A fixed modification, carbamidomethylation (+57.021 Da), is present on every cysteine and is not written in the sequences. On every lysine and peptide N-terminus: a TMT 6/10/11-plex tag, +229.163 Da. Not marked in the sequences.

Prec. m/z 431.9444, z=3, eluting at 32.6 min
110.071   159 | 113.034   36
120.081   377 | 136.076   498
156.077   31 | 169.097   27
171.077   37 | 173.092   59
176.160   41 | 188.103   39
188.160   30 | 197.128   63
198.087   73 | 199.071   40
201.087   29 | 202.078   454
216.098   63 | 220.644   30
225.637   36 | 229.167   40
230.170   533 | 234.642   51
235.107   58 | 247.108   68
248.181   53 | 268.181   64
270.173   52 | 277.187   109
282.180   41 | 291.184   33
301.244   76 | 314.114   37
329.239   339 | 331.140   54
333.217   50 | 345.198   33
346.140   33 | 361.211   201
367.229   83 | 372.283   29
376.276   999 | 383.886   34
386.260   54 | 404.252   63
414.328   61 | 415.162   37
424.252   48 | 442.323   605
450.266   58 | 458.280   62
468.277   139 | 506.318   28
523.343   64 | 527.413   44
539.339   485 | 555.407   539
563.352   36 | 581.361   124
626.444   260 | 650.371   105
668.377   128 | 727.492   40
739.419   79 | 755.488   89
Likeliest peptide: VIIAEYK
Posterior probability: 0.98
Theoretical neutral mass: 1292.8110 Da | Error: +0.3 ppm | Explained intensity: 63% | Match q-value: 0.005 | Neutral mass: 1292.811 Da
Fragment annotation:
110.071   159 "?" | 113.034   36 "?"
120.081   377 "?" | 136.076   498 "immonium Y"
156.077   31 "?" | 169.097   27 "?"
171.077   37 "?" | 173.092   59 "int AE-CO"
176.160   41 "?" | 188.103   39 "?"
188.160   30 "?" | 197.128   63 "?"
198.087   73 "?" | 199.071   40 "?"
201.087   29 "int AE" | 202.078   454 "?"
216.098   63 "?" | 220.644   30 "?"
225.637   36 "?" | 229.167   40 "?"
230.170   533 "whole tag" | 234.642   51 "?"
235.107   58 "?" | 247.108   68 "?"
248.181   53 "?" | 268.181   64 "?"
270.173   52 "y2^2+" | 277.187   109 "?"
282.180   41 "?" | 291.184   33 "?"
301.244   76 "a1" | 314.114   37 "?"
329.239   339 "b1" | 331.140   54 "?"
333.217   50 "?" | 345.198   33 "?"
346.140   33 "?" | 361.211   201 "y4-H2O^2+"
367.229   83 "?" | 372.283   29 "?"
376.276   999 "y1" | 383.886   34 "?"
386.260   54 "?" | 404.252   63 "?"
414.328   61 "a2" | 415.162   37 "?"
424.252   48 "?" | 442.323   605 "b2"
450.266   58 "?" | 458.280   62 "?"
468.277   139 "?" | 506.318   28 "?"
523.343   64 "?" | 527.413   44 "a3"
539.339   485 "y2" | 555.407   539 "b3"
563.352   36 "?" | 581.361   124 "?"
626.444   260 "b4" | 650.371   105 "y3-H2O"
668.377   128 "y3" | 727.492   40 "a5"
739.419   79 "y4" | 755.488   89 "b5"

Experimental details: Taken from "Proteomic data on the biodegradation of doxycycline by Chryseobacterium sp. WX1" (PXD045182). Biological source: Chryseobacterium sp. P567. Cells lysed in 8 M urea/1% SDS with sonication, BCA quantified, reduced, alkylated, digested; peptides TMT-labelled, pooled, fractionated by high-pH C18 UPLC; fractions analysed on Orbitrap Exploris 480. Conditions of this sample: strain: WX1; material: cells; time: 24 h; medium: doxycycline degradation medium. Enzyme used for proteolysis: trypsin. For these measurements the instrument was Orbitrap Exploris 480 and fragmentation was done by HCD.